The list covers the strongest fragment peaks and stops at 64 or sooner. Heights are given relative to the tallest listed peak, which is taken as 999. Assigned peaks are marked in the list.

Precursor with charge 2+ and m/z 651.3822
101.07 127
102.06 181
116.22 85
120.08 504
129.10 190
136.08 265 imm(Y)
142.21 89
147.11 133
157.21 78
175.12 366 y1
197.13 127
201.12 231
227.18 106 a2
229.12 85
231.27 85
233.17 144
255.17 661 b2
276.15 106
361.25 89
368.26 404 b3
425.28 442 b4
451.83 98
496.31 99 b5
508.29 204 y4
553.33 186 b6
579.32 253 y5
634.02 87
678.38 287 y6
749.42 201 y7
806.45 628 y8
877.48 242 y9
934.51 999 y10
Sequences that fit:
1. (fo)-LLLGAGAVAYGIR	fairly high
PTMs: formylation on the N-terminus | Elemental formula: C60H100N16O16 | Monoisotopic mass: 1300.7503 Da | Mass error: -0.4 ppm | Explained intensity: 69% | Cleavages seen: 9 of 12 | Source protein: Prohibitin-2 (PHB2, Q2HJ97) | Position in protein: 25-37 | Order not shown by the fragments: L1-L2, Y10-I12

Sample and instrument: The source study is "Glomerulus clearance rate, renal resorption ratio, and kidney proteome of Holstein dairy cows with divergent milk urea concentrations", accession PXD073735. Sample species: Bos taurus. Experimental condition: strain: German Holstein; material: kidney cortex and medulla; medium: total mixed ration, 15% crude protein. Digestion: trypsin. Run on Q Exactive HF.